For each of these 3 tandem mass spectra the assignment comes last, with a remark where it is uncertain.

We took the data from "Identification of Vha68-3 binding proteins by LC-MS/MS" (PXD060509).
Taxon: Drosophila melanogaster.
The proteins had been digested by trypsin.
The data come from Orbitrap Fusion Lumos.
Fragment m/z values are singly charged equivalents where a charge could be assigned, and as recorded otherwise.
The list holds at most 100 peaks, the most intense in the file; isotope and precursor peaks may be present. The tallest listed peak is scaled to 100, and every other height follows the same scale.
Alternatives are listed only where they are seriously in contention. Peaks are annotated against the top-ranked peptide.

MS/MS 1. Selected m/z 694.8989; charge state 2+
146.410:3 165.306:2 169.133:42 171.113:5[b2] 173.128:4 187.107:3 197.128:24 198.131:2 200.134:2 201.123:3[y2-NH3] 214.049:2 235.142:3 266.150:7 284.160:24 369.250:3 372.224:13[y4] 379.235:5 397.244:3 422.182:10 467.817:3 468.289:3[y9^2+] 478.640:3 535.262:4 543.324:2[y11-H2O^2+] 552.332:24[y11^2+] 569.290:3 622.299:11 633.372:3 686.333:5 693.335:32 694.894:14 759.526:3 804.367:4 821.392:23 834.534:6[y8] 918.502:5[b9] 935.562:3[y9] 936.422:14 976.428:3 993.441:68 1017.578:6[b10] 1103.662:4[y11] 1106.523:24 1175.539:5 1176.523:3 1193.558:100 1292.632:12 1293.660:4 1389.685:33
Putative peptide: GLDPATHLIVPGAK
ID confidence: likely

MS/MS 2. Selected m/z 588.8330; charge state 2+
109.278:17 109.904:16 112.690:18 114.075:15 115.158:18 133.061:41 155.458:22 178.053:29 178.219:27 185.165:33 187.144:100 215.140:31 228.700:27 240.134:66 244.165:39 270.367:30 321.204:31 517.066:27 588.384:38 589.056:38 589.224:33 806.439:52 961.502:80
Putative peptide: not identified

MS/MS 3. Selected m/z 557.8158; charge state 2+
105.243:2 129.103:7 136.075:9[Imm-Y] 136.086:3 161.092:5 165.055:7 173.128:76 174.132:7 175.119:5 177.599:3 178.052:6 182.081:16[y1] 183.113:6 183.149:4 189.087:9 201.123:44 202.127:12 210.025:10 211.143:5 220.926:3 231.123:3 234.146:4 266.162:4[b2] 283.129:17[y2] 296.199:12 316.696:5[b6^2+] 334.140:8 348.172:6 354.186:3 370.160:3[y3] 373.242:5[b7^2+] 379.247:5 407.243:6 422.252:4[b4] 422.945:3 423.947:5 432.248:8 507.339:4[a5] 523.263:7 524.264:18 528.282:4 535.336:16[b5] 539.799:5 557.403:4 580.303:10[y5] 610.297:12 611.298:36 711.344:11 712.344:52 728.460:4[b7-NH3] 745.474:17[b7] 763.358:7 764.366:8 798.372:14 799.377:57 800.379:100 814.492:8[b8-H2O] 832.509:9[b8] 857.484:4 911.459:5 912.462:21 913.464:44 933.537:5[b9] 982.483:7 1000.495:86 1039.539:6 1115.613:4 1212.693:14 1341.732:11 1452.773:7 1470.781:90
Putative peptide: KHGVIPLSTY
ID confidence: probable
Monoisotopic mass: 1113.6182 Da | Explained intensity: 13% | Taxon: Drosophila melanogaster | Order not shown by the fragments: K1-H2, G3-V4